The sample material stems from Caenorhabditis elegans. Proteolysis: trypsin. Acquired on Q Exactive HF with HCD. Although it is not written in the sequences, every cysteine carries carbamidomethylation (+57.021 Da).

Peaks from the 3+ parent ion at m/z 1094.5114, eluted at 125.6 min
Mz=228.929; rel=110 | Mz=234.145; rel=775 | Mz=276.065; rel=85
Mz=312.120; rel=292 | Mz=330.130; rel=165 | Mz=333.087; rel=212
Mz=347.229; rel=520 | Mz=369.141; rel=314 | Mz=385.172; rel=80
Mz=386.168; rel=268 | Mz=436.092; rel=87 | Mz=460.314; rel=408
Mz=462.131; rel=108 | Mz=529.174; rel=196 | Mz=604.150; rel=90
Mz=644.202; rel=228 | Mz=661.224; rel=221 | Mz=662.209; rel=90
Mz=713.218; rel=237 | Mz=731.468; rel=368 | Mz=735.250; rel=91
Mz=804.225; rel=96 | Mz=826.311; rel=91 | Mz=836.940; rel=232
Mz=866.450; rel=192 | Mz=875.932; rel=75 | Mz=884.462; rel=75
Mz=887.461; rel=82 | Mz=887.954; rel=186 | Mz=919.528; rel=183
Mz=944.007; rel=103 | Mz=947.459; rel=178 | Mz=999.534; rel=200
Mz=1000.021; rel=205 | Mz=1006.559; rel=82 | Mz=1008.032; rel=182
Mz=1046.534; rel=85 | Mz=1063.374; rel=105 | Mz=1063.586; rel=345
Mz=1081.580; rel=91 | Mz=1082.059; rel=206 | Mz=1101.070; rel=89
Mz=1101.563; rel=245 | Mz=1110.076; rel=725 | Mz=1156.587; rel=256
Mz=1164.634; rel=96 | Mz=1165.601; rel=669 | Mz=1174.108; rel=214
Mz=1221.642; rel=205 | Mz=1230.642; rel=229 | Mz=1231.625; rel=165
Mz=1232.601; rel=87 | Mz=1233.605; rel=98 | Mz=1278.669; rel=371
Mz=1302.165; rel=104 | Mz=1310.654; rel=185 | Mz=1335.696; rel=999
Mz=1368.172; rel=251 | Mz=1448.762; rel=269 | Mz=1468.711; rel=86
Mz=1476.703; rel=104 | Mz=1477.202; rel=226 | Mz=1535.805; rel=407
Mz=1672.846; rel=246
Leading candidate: EAEGCDCLQGFQLTHSLGGGTGSGMGTLLISK
Assignment confidence: high
Formula: C136H221N39O49S3
Mass error: -1.2 ppm
Matched intensity: 78%
Bond coverage: 24 of 31
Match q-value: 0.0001
Neutral mass: 3280.512 Da
Order taken from the database: E1-E3, G4-C5, G24-M25, G26-L28, S31-K32
Fragment annotation: 234.15 [y2], 347.23 [y3], 460.31 [y4], 731.47 [y7], 919.53 [y9], 1006.56 [y10], 1063.59 [y11], 1164.63 [y12], 1221.64 [y13], 1278.67 [y14], 1335.70 [y15], 1448.76 [y16], 1535.81 [y17], 1672.85 [y18], 836.94 [y18^2], 887.46 [y19^2], 944.01 [y20^2], 1008.03 [y21^2], 1081.58 [y22^2], 1110.08 [y23^2], 1174.11 [y24^2], 1230.64 [y25^2], 1310.65 [y26^2], 1368.17 [y27^2], 1476.70 [y29^2], 330.13 [b3], 662.21 [b6], 1063.37 [b9], 999.53 [y21-NH3^2], 1101.07 [y23-H2O^2], 1101.56 [y23-NH3^2], 1165.60 [y24-NH3^2], 1302.17 [y26-NH3^2], 312.12 [b3-H2O], 369.14 [b4-H2O], 529.17 [b5-H2O], 644.20 [b6-H2O], 804.23 [b7-H2O], 276.07 [internal CD], 333.09 [internal GCD], 436.09 [internal CDC], 462.13 [internal EGCD], 1477.20 [y29^2 iso1]